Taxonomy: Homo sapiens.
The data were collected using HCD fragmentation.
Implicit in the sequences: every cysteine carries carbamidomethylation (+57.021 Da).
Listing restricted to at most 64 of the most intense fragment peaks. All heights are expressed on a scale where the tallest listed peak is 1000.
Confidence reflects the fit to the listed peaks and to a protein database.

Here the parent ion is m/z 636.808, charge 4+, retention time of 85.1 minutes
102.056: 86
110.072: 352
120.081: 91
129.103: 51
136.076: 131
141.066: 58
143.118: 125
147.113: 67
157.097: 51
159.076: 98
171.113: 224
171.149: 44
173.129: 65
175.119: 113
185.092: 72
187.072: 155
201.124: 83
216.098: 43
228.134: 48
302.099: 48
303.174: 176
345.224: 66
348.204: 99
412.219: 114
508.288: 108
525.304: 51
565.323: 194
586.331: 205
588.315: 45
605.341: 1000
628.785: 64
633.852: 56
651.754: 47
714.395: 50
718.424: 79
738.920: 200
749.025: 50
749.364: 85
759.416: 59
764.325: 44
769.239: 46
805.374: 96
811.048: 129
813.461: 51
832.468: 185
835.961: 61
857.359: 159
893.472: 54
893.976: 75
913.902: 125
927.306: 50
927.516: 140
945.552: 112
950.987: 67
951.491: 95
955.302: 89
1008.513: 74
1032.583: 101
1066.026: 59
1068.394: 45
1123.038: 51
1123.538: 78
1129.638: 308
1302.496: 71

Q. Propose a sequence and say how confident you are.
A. IGEDDNDDGHPLHPSLNIPYGIR
Confidence in the match: firm, 99%

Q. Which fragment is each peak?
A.
| m/z | ion |
|---|---|
| 175.119 | y(1) |
| 345.224 | y(3) |
| 508.288 | y(4) |
| 605.341 | y(5) |
| 303.174 | y(5)^2+ |
| 718.424 | y(6) |
| 832.468 | y(7) |
| 945.552 | y(8) |
| 1032.583 | y(9) |
| 1129.638 | y(10) |
| 565.323 | y(10)^2+ |
| 633.852 | y(11)^2+ |
| 738.920 | y(13)^2+ |
| 835.961 | y(15)^2+ |
| 893.472 | y(16)^2+ |
| 950.987 | y(17)^2+ |
| 1123.038 | y(20)^2+ |
| 749.025 | y(20)^3+ |
| 811.048 | y(22)^3+ |
| 171.113 | b(2) |
| 1068.394 | b(10) |
| 913.902 | b(17)^2+ |
| 588.315 | y(5)-17 |
| 143.118 | a(2) |
| 157.097 | internal PS-28 |
| 159.076 | internal GE-28 |
| 173.129 | internal SL-28 |
| 185.092 | internal PS |
| 187.072 | internal GE |
| 201.124 | internal SL |
| 228.134 | internal LN |
| 302.099 | internal GED |
| 348.204 | internal HPL |
| 412.219 | internal PSLN |
| 525.304 | internal PSLNI |
| 102.056 | imm(E) |
| 110.072 | imm(H) |
| 136.076 | imm(Y) |
| 749.364 | y(20)^3+ 13C |
| 893.976 | y(16)^2+ 13C |
| 951.491 | y(17)^2+ 13C |
| 1123.538 | y(20)^2+ 13C |

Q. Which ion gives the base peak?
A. Ion y(5) is the peak at m/z 605.341: the last 5 residues (PYGIR), charge 1+.

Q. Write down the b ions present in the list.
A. b2, b10 and b17.